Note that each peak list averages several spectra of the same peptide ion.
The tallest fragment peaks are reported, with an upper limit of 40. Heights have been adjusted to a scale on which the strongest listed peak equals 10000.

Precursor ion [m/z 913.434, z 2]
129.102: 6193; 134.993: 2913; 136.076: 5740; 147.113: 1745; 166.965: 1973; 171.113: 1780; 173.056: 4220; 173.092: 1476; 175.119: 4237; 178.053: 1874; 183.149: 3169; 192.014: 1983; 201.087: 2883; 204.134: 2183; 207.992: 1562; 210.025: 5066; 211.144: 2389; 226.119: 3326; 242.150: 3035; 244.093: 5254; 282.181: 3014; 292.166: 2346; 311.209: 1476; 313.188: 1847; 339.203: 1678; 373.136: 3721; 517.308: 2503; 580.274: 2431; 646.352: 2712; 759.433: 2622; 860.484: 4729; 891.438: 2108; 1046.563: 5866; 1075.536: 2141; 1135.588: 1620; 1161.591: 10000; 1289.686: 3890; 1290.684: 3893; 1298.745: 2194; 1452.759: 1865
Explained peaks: y1+ (175.119) | y4+ (517.308) | y5+ (646.352) | y6+ (759.433) | y7+ (860.484) | y8+ (1046.563) | y9+ (1161.591) | y10+ (1289.686) | y11+ (1452.759) | b2+ (201.087) | a2+ (173.092) | Imm-Y (136.076) | y10+ iso1 (1290.684)
ID: EAE(co2)YKDWTIEQITR - probable, 95%; or E(co2)AEYKDWTIEQITR - outside chance, 5%
Positional isomers that this scan does not fully resolve.
Molecular formula: C80H120N20O29 | Cleavages seen: 10 of 13 | Species: Escherichia coli | Stretches of unproven order: E1-A2, Q11-T13

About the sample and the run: This sample is of Escherichia coli origin. How were the ions fragmented? By HCD.